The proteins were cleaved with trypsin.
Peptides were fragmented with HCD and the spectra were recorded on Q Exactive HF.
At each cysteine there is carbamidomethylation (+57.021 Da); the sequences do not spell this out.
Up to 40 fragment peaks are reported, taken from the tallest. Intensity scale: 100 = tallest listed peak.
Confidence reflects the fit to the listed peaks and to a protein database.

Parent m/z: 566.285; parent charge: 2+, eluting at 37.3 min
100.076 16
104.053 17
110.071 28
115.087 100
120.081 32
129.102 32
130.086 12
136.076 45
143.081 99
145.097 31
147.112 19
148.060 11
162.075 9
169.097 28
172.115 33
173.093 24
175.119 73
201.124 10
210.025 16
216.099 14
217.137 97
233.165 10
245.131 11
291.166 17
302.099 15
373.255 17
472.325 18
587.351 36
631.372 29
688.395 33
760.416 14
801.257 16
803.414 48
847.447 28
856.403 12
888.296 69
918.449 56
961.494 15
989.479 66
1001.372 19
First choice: AAADDTDVVVR (confidence 99%)
Modifications: none | Matched intensity: 44% | Bonds covered: 8 of 10 | Order not shown by the fragments: none
Marked peaks: [(175.12, "y1"), (373.26, "y3"), (472.33, "y4"), (587.35, "y5"), (688.40, "y6"), (803.41, "y7"), (918.45, "y8"), (989.48, "y9"), (143.08, "b2"), (115.09, "a2"), (302.10, "internal-ADD")]